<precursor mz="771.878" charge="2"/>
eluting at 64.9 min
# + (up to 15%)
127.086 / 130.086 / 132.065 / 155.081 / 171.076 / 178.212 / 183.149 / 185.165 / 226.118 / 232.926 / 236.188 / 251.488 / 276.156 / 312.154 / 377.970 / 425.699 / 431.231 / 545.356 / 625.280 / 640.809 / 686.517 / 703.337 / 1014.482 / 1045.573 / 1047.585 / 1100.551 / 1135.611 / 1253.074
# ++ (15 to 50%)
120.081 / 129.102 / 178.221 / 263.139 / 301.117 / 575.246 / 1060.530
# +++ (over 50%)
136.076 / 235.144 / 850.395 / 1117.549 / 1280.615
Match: YVYGPLPQSFDKE - 99%
PTMs: none
Formula: C73H103N15O22
Calculated mass: 1541.7402 Da
Matched intensity: 70%
Bond coverage: 6 of 12
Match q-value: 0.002
Protein: Cytochrome c oxidase subunit 4 isoform 1, mitochondrial (COX4I1, P13073)
Residues: 124-136
Observed mass: 1541.741 Da
Order taken from the database: Y1-V2, P5-L6, P7-Q8, S9-D11, K12-E13
Fragment assignments: {"imm. F": 120.081, "internal GP-CO": 127.086, "imm. Y": 136.076, "internal GP": 155.081, "internal PQ": 226.118, "a2": 235.144, "b2": 263.139, "y2": 276.156, "y7 2+": 425.699, "internal YGPL": 431.231, "internal PQSFD": 575.246, "y5": 625.280, "y11 2+": 640.809, "internal PQSFDK": 703.337, "y7": 850.395, "y9": 1060.530, "y10": 1117.549, "y11": 1280.615}

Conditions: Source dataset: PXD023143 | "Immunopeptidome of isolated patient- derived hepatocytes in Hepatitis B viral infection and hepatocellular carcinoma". The sample is from Homo sapiens. Sample details: extract: HLA-I bound peptides (immunoprecipitation). No protease was used to prepare these peptides. Fragmentation was carried out by HCD, with Orbitrap Fusion Lumos as the instrument.